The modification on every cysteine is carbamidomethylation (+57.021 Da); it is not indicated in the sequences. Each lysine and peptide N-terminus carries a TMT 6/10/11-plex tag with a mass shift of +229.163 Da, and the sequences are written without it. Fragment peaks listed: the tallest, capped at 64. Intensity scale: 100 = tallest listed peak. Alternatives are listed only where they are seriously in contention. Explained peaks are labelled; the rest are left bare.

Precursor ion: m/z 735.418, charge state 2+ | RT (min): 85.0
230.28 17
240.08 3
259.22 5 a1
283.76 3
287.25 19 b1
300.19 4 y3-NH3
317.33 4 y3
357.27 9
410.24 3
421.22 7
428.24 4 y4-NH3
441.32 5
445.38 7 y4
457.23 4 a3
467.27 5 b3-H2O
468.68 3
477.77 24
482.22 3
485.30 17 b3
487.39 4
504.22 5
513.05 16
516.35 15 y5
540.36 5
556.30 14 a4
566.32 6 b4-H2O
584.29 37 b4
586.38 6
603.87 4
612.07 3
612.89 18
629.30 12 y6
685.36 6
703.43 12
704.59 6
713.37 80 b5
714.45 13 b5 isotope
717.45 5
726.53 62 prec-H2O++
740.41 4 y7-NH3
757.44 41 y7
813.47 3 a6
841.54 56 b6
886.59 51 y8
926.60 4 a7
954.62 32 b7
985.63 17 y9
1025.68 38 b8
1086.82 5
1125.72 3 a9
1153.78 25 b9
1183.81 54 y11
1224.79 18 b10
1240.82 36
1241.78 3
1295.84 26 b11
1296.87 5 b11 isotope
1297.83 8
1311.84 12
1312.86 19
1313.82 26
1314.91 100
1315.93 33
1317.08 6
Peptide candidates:
1. GPTVEQLAQAAR | 99%
Monoisotopic mass: 1468.8201 Da; Share of listed intensity explained: 62%; Bonds covered: 10 of 11; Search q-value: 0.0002; Neutral mass: 1468.821 Da; Order not fixed by the main ion series: P2-T3

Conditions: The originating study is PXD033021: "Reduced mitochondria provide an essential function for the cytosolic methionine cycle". Organism: Paratrimastix pyriformis. Conditions of this sample: material: cells; tmt channels: differential centrifugation subcellular fractions (LOPIT). The sample was digested using trypsin. Instrument and fragmentation method: Orbitrap Fusion, CID. Fragments were measured at unit resolution, so match them within 0.5 m/z.